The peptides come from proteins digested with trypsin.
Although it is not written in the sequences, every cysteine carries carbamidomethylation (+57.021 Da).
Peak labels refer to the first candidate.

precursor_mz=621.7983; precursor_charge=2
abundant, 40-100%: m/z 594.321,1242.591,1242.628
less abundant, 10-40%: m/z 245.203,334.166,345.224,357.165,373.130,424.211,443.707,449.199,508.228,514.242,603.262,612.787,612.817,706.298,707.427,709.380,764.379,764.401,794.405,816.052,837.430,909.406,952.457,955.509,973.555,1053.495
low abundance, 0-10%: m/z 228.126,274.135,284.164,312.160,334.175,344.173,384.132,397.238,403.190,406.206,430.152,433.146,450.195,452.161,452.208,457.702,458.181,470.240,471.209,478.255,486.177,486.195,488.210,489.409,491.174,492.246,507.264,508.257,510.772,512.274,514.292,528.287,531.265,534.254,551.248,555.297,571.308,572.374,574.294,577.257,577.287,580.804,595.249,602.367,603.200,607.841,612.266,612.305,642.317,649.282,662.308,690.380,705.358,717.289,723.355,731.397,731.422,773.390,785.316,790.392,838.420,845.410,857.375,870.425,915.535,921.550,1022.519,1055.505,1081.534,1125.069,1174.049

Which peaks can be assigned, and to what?
334.175 is b3, 406.206 is y3-H2O, 424.211 is y3, 449.199 is b4, 531.265 is y10-H2O^2, 577.287 is y5-NH3, 594.321 is y5, 612.787 is p-H2O^2, 649.282 is b6, 705.358 is y6-H2O, 706.298 is b7, 723.355 is y6, 794.405 is y7, 1022.519 is y9, 1242.591 is p

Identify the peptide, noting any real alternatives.
YGLDAEGIYNK [99%]

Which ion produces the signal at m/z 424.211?
Ion: y3. m/z: 424.211. Corresponds to the last 3 residues (YNK), charge 1+.

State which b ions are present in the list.
b3, b4, b6 and b7.

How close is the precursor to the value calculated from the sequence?
theoretical_mz=621.8037; error=-8.7 ppm.

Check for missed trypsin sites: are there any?
There are none.